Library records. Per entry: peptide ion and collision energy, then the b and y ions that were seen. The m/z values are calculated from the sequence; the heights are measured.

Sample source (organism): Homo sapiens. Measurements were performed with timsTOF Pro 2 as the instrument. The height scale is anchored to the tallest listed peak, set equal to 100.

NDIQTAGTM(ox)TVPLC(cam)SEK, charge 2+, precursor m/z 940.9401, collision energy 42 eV
mz=343.161 int=64 = b3
mz=471.220 int=42 = b4
mz=523.218 int=71 = y4
mz=572.267 int=56 = b5
mz=643.305 int=60 = b6
mz=733.355 int=100 = y6
mz=801.374 int=33 = b8
mz=832.423 int=71 = y7
mz=933.471 int=60 = y8
mz=948.409 int=53 = b9
mz=1049.457 int=61 = b10
mz=1080.506 int=13 = y9
mz=1148.525 int=27 = b11
mz=1238.576 int=33 = y11
mz=1309.613 int=54 = y12
mz=1410.660 int=53 = y13

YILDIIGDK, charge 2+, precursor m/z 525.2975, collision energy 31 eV
mz=432.245 int=58 = y4
mz=505.266 int=68 = b4
mz=660.356 int=74 = y6
mz=773.440 int=100 = y7
mz=886.524 int=45 = y8

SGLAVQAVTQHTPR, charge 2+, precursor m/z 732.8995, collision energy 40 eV
mz=258.145 int=51 = b3
mz=272.172 int=93 = y2
mz=329.182 int=82 = b4
mz=373.219 int=100 = y3
mz=428.250 int=53 = b5
mz=510.278 int=51 = y4
mz=556.309 int=67 = b6
mz=627.346 int=52 = b7
mz=638.337 int=70 = y5
mz=726.414 int=58 = b8
mz=739.385 int=40 = y6
mz=838.453 int=75 = y7
mz=909.490 int=54 = y8
mz=1037.549 int=50 = y9
mz=1092.580 int=64 = b11
mz=1136.617 int=45 = y10

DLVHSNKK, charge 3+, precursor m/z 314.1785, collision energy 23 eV
mz=275.208 int=89 = y2
mz=307.174 int=100 = y5++
mz=356.709 int=86 = y6++
mz=389.251 int=70 = y3
mz=465.246 int=36 = b4
mz=476.283 int=50 = y4
mz=613.342 int=33 = y5
mz=712.410 int=57 = y6

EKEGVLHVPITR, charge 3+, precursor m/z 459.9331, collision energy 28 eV
mz=258.145 int=31 = b2
mz=276.167 int=21 = y2
mz=361.719 int=23 = y6++
mz=387.187 int=24 = b3
mz=389.251 int=21 = y3
mz=397.214 int=21 = b7++
mz=418.261 int=42 = y7++
mz=446.748 int=29 = b8++
mz=486.303 int=100 = y4
mz=496.306 int=22 = y9++
mz=543.277 int=19 = b5
mz=560.827 int=25 = y10++
mz=585.372 int=27 = y5
mz=602.340 int=4 = b11++
mz=656.361 int=19 = b6
mz=722.431 int=47 = y6
mz=793.420 int=21 = b7
mz=835.515 int=11 = y7
mz=991.605 int=16 = y9
mz=1120.647 int=17 = y10

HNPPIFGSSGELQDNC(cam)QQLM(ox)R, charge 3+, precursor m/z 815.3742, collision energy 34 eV
mz=322.154 int=43 = y2
mz=435.238 int=69 = y3
mz=562.262 int=66 = b11++
mz=618.804 int=100 = b12++
mz=706.367 int=44 = b6
mz=740.347 int=66 = b14++
mz=763.389 int=36 = b7
mz=850.421 int=59 = b8
mz=851.386 int=58 = y6
mz=937.453 int=47 = b9
mz=1005.442 int=57 = b18++
mz=1080.456 int=48 = y8
mz=1123.517 int=40 = b11
mz=1135.502 int=30 = b20++

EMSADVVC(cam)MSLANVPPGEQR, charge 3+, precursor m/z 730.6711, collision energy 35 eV
mz=348.122 int=74 = b3
mz=586.294 int=14 = y5
mz=683.347 int=52 = y6
mz=732.323 int=61 = b7
mz=782.416 int=55 = y7
mz=896.458 int=100 = y8
mz=1023.394 int=84 = b9
mz=1110.426 int=77 = b10

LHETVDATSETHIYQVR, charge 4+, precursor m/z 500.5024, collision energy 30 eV
mz=251.150 int=73 = b2
mz=380.193 int=90 = b3
mz=402.246 int=10 = y3
mz=408.230 int=54 = y6++
mz=458.754 int=73 = y7++
mz=481.241 int=53 = b4
mz=523.275 int=77 = y8++
mz=565.309 int=73 = y4
mz=566.791 int=18 = y9++
mz=580.309 int=53 = b5
mz=617.315 int=69 = y10++
mz=652.833 int=100 = y11++
mz=661.305 int=50 = b12++
mz=678.393 int=52 = y5
mz=695.336 int=41 = b6
mz=766.373 int=13 = b7
mz=799.378 int=36 = b14++
mz=815.452 int=48 = y6
mz=916.500 int=43 = y7
mz=1045.542 int=24 = y8
mz=1132.575 int=36 = y9

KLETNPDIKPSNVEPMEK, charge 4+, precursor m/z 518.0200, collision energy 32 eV
mz=242.186 int=36 = b2
mz=276.155 int=66 = y2
mz=371.229 int=52 = b3
mz=407.196 int=67 = y3
mz=456.245 int=100 = b8++
mz=472.277 int=76 = b4
mz=504.249 int=77 = y4
mz=579.795 int=64 = y10++
mz=586.320 int=39 = b5
mz=633.291 int=31 = y5
mz=669.357 int=73 = b12++
mz=798.399 int=42 = b7
mz=799.398 int=43 = y14++
mz=846.403 int=70 = y7
mz=911.483 int=64 = b8
mz=1030.487 int=34 = y9
mz=1039.578 int=5 = b9

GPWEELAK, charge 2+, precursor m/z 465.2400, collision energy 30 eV
mz=218.150 int=66 = y2
mz=331.234 int=38 = y3
mz=341.161 int=28 = b3
mz=460.277 int=73 = y4
mz=470.203 int=37 = b4
mz=589.319 int=50 = y5
mz=599.246 int=34 = b5
mz=712.330 int=32 = b6
mz=775.398 int=100 = y6

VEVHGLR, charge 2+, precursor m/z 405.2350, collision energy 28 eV
mz=288.203 int=69 = y2
mz=345.224 int=48 = y3
mz=465.246 int=56 = b4
mz=482.283 int=100 = y4
mz=710.394 int=30 = y6